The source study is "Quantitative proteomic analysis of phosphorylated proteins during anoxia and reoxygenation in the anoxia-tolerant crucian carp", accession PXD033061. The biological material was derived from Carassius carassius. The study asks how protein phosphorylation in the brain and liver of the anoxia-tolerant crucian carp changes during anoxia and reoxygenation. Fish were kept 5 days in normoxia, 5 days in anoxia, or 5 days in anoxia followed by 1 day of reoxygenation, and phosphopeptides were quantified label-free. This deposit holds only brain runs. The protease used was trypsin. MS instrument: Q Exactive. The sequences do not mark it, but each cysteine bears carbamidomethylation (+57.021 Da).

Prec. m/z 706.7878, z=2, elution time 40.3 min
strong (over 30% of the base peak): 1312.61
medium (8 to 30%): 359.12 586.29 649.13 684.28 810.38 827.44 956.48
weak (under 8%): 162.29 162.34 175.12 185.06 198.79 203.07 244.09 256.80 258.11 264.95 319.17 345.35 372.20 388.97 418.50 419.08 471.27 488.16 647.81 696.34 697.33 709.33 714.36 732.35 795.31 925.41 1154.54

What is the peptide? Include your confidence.
DDQELQDVQS(ph)R
Conf.: very high, 99%
Alternatives: none close

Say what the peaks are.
[(175.12, "y1"), (203.07, "a2"), (359.12, "b3"), (372.20, "y3-H3PO4"), (471.27, "y4-H3PO4"), (488.16, "b4"), (586.29, "y5-H3PO4"), (684.28, "y5"), (714.36, "y6-H3PO4"), (795.31, "y6-NH3"), (827.44, "y7-H3PO4"), (925.41, "y7"), (956.48, "y8-H3PO4")]

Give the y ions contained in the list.
y1, y5 and y7.

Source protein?
Glycoprotein M6Ba isoform X1 (gpm6ba, A0A6P6JL38, Carassius auratus), residues 298 to 308; number of other genes with the same peptide: 1.